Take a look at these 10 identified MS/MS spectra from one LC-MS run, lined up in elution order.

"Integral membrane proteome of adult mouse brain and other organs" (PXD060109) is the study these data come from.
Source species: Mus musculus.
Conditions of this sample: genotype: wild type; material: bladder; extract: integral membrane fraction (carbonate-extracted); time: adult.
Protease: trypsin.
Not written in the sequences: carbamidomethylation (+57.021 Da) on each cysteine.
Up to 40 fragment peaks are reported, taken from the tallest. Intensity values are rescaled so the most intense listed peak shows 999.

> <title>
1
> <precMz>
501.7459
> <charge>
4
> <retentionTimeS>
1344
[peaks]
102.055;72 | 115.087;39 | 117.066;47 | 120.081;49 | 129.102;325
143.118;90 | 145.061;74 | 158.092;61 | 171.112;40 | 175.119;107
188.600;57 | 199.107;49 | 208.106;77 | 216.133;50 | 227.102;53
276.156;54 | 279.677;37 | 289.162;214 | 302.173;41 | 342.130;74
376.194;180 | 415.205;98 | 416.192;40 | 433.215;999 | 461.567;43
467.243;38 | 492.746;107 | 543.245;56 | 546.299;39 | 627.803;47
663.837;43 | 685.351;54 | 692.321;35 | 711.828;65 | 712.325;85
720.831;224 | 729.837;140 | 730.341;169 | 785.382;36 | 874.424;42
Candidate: ESSKENKKPEDEGIGSGGR
Probability correct: 0.90
Molecular formula: C80H134N26O34; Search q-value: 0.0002; Observed mass: 2002.954 Da
Explained peaks:
| m/z | ion |
|---|---|
| 102.055 | a1 |
| 117.066 | int. GS-CO |
| 143.118 | int. GI-CO |
| 145.061 | int. GS |
| 158.092 | y1-NH3 |
| 171.112 | int. GI |
| 175.119 | y1 |
| 188.600 | y4²⁺ |
| 199.107 | int. PE-CO |
| 208.106 | y5-H2O²⁺ |
| 216.133 | int. SK |
| 227.102 | int. PE |
| 289.162 | y3 |
| 342.130 | int. PED |
| 376.194 | y4 |
| 415.205 | y5-H2O |
| 416.192 | y5-NH3 |
| 433.215 | y5 |
| 543.245 | b5-H2O |
| 546.299 | y6 |
| 627.803 | b11-H2O²⁺ |
| 692.321 | b12-H2O²⁺ |
| 720.831 | b13-H2O²⁺ |
| 729.837 | b13²⁺ |
| 730.341 | b13²⁺ 13C |
| 785.382 | b7-H2O |

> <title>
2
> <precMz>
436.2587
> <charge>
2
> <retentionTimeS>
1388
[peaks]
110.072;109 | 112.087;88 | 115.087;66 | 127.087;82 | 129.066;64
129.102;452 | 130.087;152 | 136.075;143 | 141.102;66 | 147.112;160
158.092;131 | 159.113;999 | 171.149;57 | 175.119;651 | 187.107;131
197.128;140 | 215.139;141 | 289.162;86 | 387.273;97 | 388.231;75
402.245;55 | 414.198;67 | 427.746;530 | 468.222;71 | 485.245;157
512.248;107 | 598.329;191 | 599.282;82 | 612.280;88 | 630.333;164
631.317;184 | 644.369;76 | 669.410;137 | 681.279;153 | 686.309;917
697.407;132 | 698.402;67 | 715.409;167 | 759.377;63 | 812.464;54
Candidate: RAQELVR
Probability correct: 0.98
Molecular formula: C36H66N14O11; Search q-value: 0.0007; Observed mass: 870.503 Da
Explained peaks:
| m/z | ion |
|---|---|
| 112.087 | R-NH3 immonium |
| 158.092 | y1-NH3 |
| 175.119 | y1 |
| 387.273 | y3 |
| 427.746 | precursor-NH3²⁺ |
| 468.222 | b4-NH3 |
| 485.245 | b4 |
| 598.329 | b5 |
| 644.369 | y5 |
| 715.409 | y6 |

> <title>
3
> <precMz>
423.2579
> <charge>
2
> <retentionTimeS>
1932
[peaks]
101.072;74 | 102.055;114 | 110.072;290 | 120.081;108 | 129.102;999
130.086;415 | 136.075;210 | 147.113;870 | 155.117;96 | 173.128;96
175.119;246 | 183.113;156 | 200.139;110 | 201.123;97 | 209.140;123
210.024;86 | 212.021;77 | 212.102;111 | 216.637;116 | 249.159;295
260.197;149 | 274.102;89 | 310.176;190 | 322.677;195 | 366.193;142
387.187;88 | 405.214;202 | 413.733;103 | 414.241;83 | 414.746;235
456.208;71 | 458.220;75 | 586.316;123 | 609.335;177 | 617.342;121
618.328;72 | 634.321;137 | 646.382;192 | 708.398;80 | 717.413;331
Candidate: KASDALLK
Probability correct: 0.99
Molecular formula: C37H68N10O12; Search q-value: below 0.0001; Observed mass: 844.501 Da
Explained peaks:
| m/z | ion |
|---|---|
| 129.102 | y1-H2O |
| 130.086 | y1-NH3 |
| 147.113 | y1 |
| 183.113 | b2-NH3 |
| 200.139 | b2 |
| 260.197 | y2 |
| 274.102 | int. ASD |
| 387.187 | int. SDAL |
| 414.746 | precursor-NH3²⁺ |
| 456.208 | b5-NH3 |
| 586.316 | b6 |
| 646.382 | y6 |
| 717.413 | y7 |

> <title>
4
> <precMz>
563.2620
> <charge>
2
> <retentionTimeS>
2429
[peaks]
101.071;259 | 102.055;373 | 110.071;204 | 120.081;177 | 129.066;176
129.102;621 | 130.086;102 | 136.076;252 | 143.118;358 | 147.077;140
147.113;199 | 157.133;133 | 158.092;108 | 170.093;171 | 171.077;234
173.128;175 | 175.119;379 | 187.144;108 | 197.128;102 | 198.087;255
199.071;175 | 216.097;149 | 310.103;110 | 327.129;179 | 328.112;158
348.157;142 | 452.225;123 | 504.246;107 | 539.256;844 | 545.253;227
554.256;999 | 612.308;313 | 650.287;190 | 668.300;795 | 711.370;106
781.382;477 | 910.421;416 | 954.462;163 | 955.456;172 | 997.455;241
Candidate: QSELESNYR
Probability correct: 0.99
Molecular formula: C46H72N14O19; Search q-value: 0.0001; Observed mass: 1124.509 Da
Explained peaks:
| m/z | ion |
|---|---|
| 101.071 | a1 |
| 102.055 | E immonium |
| 136.076 | Y immonium |
| 158.092 | y1-NH3 |
| 175.119 | y1 |
| 198.087 | b2-H2O |
| 199.071 | b2-NH3 |
| 216.097 | b2 |
| 327.129 | b3-H2O |
| 328.112 | b3-NH3 |
| 452.225 | y3 |
| 539.256 | y4 |
| 554.256 | precursor-H2O²⁺ |
| 650.287 | y5-H2O |
| 668.300 | y5 |
| 781.382 | y6 |
| 910.421 | y7 |
| 997.455 | y8 |

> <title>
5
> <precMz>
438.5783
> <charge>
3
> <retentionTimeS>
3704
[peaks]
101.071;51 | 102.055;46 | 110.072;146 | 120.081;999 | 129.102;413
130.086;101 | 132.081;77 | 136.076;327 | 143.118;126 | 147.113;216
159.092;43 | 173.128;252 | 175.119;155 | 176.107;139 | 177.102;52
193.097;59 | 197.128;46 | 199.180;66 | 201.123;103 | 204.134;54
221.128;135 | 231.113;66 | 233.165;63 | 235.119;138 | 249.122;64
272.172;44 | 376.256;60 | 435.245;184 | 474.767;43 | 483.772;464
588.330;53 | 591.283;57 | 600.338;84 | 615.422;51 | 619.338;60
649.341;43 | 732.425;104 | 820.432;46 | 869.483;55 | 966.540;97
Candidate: FTVPHLQDTKK
Probability correct: 0.99
Molecular formula: C60H96N16O17; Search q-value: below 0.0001; Observed mass: 1312.713 Da
Explained peaks:
| m/z | ion |
|---|---|
| 101.071 | Q immonium |
| 110.072 | H immonium |
| 120.081 | F immonium |
| 129.102 | y1-H2O |
| 130.086 | y1-NH3 |
| 147.113 | y1 |
| 173.128 | int. TV-CO |
| 197.128 | int. VP |
| 201.123 | int. TV |
| 221.128 | a2 |
| 231.113 | b2-H2O |
| 235.119 | int. PH |
| 249.122 | b2 |
| 376.256 | y3 |
| 435.245 | y7²⁺ |
| 474.767 | y8-H2O²⁺ |
| 483.772 | y8²⁺ |
| 619.338 | y5 |
| 732.425 | y6 |
| 869.483 | y7 |
| 966.540 | y8 |

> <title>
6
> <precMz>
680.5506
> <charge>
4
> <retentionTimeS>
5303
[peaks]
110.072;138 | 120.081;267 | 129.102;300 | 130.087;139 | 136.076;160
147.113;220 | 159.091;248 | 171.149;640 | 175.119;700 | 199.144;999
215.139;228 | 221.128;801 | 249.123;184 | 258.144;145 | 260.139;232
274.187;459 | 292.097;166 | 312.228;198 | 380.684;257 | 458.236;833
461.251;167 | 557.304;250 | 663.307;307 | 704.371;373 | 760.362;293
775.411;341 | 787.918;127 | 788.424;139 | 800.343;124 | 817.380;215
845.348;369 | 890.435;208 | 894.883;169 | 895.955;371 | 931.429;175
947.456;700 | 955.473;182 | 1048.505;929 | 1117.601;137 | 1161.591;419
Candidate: TWDRLM(+15.99)LQDHCCGVNGPSDWQK
Probability correct: 0.90
Molecular formula: C114H171N35O37S3; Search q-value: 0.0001; Observed mass: 2718.173 Da
Explained peaks:
| m/z | ion |
|---|---|
| 110.072 | H immonium |
| 129.102 | y1-H2O |
| 130.087 | y1-NH3 |
| 147.113 | y1 |
| 159.091 | W immonium |
| 258.144 | y2-NH3 |
| 260.139 | a2 |
| 380.684 | y6²⁺ |
| 461.251 | y3 |
| 663.307 | y5 |
| 760.362 | y6 |
| 817.380 | y7 |
| 845.348 | b13²⁺ |
| 894.883 | b14²⁺ |
| 931.429 | y8 |

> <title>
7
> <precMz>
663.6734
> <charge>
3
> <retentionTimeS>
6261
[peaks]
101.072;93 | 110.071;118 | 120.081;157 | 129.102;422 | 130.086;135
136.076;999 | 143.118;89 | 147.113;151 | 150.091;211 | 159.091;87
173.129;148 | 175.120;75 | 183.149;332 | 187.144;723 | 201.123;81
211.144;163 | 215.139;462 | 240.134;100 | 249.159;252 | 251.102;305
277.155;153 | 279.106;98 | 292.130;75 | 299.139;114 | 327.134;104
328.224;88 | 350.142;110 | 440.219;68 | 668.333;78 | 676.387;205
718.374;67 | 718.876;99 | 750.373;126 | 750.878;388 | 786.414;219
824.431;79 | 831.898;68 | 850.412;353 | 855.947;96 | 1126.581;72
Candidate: TLIYYLDEKPPQFSM(+15.99)K
Probability correct: 0.90
Molecular formula: C93H141N19O27S; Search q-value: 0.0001; Observed mass: 1987.998 Da
Explained peaks:
| m/z | ion |
|---|---|
| 101.072 | Q immonium |
| 120.081 | F immonium |
| 129.102 | y1-H2O |
| 130.086 | y1-NH3 |
| 136.076 | Y immonium |
| 147.113 | y1 |
| 187.144 | a2 |
| 215.139 | b2 |
| 249.159 | int. IY-CO |
| 277.155 | int. IY |
| 299.139 | int. YY-CO |
| 327.134 | int. YY |
| 328.224 | b3 |
| 440.219 | int. IYY |
| 668.333 | y11²⁺ |
| 786.414 | y7-CH4SO |
| 850.412 | y7 |

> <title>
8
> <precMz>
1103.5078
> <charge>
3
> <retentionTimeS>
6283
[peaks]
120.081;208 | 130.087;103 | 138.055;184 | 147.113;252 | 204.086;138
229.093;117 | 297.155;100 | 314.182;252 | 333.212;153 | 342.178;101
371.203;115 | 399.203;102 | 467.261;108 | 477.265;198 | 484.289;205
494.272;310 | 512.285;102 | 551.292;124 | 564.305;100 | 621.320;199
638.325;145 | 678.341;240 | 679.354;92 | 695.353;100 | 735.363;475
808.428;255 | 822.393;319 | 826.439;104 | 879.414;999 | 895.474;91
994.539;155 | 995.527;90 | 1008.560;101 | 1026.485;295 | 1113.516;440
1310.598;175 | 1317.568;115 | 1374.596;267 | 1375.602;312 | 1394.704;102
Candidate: GGGGLGLGSGLSVGGSGFSAGSSQGGM(+15.99)SFGSGGGSGSSVK
Probability correct: 0.90
Molecular formula: C134H214N42O54S; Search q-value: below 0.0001; Observed mass: 3307.502 Da
Explained peaks:
| m/z | ion |
|---|---|
| 120.081 | F immonium |
| 130.087 | y1-NH3 |
| 147.113 | y1 |
| 229.093 | b4 |
| 314.182 | a5 |
| 333.212 | y3 |
| 342.178 | b5 |
| 371.203 | a6 |
| 399.203 | b6 |
| 477.265 | y5 |
| 484.289 | a7 |
| 494.272 | b7-H2O |
| 512.285 | b7 |
| 551.292 | b8-H2O |
| 564.305 | y6 |
| 621.320 | y7 |
| 638.325 | b9-H2O |
| 678.341 | y8 |
| 695.353 | b10-H2O |
| 735.363 | y9 |
| 808.428 | b11-H2O |
| 822.393 | y10 |
| 826.439 | b11 |
| 879.414 | y11 |
| 994.539 | b13-H2O |
| 1026.485 | y12 |
| 1113.516 | y13 |
| 1310.598 | y16-CH4SO |
| 1317.568 | y15 |
| 1374.596 | y16 |
| 1375.602 | y16 13C |

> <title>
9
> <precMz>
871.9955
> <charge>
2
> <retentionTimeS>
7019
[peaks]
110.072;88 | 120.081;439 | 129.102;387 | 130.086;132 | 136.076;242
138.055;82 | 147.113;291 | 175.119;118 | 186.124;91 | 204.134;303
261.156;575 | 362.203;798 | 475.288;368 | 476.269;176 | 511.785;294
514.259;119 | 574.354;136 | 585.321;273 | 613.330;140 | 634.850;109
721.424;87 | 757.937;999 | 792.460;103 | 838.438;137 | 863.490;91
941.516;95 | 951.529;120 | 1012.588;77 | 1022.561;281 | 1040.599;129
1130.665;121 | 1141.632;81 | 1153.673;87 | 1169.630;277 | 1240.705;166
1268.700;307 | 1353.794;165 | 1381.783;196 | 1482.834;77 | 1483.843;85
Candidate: LDERVPQIAFVITGGK
Probability correct: 0.99
Molecular formula: C79H131N21O23; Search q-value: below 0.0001; Observed mass: 1741.976 Da
Explained peaks:
| m/z | ion |
|---|---|
| 120.081 | F immonium |
| 129.102 | y1-H2O |
| 130.086 | y1-NH3 |
| 147.113 | y1 |
| 186.124 | y2-H2O |
| 204.134 | y2 |
| 261.156 | y3 |
| 362.203 | y4 |
| 475.288 | y5 |
| 476.269 | b8²⁺ |
| 511.785 | b9²⁺ |
| 514.259 | b4 |
| 574.354 | y6 |
| 585.321 | b10²⁺ |
| 613.330 | b5 |
| 634.850 | b11²⁺ |
| 721.424 | y7 |
| 757.937 | y14²⁺ |
| 792.460 | y8 |
| 838.438 | b7 |
| 951.529 | b8 |
| 1022.561 | b9 |
| 1130.665 | y11 |
| 1141.632 | a10 |
| 1169.630 | b10 |
| 1240.705 | a11 |
| 1268.700 | b11 |
| 1353.794 | a12 |
| 1381.783 | b12 |
| 1482.834 | b13 |
| 1483.843 | b13 13C |

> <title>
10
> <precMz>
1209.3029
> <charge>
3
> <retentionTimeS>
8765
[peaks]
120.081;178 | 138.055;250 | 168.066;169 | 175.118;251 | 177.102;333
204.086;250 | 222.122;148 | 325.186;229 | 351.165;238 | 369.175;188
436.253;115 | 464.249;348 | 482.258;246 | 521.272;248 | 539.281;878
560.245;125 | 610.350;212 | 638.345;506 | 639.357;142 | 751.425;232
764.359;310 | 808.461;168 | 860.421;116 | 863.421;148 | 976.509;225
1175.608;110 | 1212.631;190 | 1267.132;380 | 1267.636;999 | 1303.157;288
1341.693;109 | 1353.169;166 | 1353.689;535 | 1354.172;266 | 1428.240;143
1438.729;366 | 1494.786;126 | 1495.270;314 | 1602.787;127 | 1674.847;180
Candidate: (-17.03)-QLGSLGVLGITAPVQYGGSGLGYLEHVLVMEEISR
Probability correct: 0.90
Molecular formula: C163H261N41O50S; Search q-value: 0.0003; Observed mass: 3624.887 Da
Explained peaks:
| m/z | ion |
|---|---|
| 175.118 | y1 |
| 325.186 | int. PVQ |
| 351.165 | b4-H2O |
| 369.175 | b4 |
| 464.249 | b5-H2O |
| 482.258 | b5 |
| 521.272 | b6-H2O |
| 539.281 | b6 |
| 610.350 | a7 |
| 638.345 | b7 |
| 751.425 | b8 |
| 764.359 | y6 |
| 808.461 | b9 |
| 863.421 | y7 |
| 976.509 | y8 |
| 1212.631 | y10 |
| 1267.132 | y23²⁺ |
| 1267.636 | b26-NH3²⁺ |
| 1341.693 | y11 |
| 1353.169 | y25²⁺ |
| 1494.786 | y28²⁺ |
| 1674.847 | y14 |